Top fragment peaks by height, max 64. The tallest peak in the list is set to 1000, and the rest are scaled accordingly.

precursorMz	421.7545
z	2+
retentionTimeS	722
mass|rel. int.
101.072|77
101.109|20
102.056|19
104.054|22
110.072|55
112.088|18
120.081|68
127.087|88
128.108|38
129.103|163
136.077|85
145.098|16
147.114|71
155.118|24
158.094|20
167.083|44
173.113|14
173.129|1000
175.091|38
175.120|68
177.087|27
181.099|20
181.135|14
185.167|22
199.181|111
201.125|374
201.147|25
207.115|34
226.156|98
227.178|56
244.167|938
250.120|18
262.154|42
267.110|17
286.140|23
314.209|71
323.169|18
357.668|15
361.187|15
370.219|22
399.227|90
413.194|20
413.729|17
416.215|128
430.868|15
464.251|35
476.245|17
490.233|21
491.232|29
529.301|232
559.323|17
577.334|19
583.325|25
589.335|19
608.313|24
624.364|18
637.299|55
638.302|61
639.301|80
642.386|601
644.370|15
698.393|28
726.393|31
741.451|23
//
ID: TVIIGDPK
Confidence: 99%
Precursor mass error: +4.2 ppm
Matched intensity: 72%
Bond coverage: 6 of 7
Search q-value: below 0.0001
From protein: Glutamate/leucine/phenylalanine/valine dehydrogenase signature (DEACI_0616, A0A8S0X3C6)
Position in protein: 89-96
Observed mass: 841.494 Da
Residues the ladder does not order: G5-D6
Ions assigned: 101.109 [K immonium], 129.103 [y1-18], 147.114 [y1], 173.129 [a2], 199.181 [int II-28], 201.125 [b2], 226.156 [y2-18], 227.178 [int II], 244.167 [y2], 286.140 [int IGD], 314.209 [b3], 399.227 [int IIGD], 416.215 [y4], 529.301 [y5], 642.386 [y6], 741.451 [y7]

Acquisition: Sampled organism(s): Acididesulfobacillus acetoxydans. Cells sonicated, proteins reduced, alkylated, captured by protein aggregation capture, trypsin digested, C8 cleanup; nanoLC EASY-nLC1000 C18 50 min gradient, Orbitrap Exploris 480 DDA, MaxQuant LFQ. Sample conditions: strain: DSM 29876; material: cells; medium: anoxic basal medium with glycerol and yeast extract; time: mid-exponential phase; treatment: nitrate as electron acceptor (20 mM nitrate). Proteolysis was carried out with trypsin. Instrument: Orbitrap Exploris 480 (fragmentation by HCD).